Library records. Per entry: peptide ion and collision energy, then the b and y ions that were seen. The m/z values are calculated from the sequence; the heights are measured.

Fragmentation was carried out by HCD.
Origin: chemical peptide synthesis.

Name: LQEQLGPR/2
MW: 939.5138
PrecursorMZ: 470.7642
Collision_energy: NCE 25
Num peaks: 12
175.119 2 y1
242.150 68 b2
272.172 8 y2
329.193 42 y3
371.193 10 b3
414.222 19 y7^2
442.277 18 y4
499.251 4 b4
570.336 20 y5
612.335 3 b5
699.378 100 y6
827.437 10 y7

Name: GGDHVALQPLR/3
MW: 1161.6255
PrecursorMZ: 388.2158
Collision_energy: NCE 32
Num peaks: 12
175.119 39 y1
193.132 10 y3^2
269.124 2 b6^2
288.203 11 y2
325.666 1 b7^2
367.136 12 b4
385.256 100 y3
438.222 11 b9^2
466.204 17 b5
513.314 5 y4
537.242 43 b6
650.326 13 b7

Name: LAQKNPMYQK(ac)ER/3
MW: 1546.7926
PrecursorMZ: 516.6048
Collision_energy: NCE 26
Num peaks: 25
175.119 4 y1
185.128 19 b2
301.666 3 y4^2
304.162 7 y2
313.187 4 b3
326.692 25 b6^2
383.198 11 y5^2
392.213 2 b7^2
441.282 3 b4
473.744 4 b8^2
474.267 25 y3
497.245 15 y7^2
554.266 4 y8^2
555.325 28 b5
602.326 45 y4
618.314 21 y9^2
652.378 5 b6
682.343 35 y10^2
717.862 51 y11^2
765.389 100 y5
783.418 16 b7
896.429 4 y6
946.482 3 b8
993.482 22 y7
1107.525 12 y8

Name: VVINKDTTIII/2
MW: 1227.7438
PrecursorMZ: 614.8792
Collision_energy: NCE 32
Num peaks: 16
132.102 29 y1
199.144 62 b2
245.186 100 y2
312.228 8 b3
426.271 7 b4
436.248 8 b8^2
492.790 4 b9^2
554.366 10 b5
669.393 14 b6
770.441 16 b7
803.487 3 y7
871.488 85 b8
917.530 8 y8
984.572 80 b9
1030.614 14 y9
1097.656 6 b10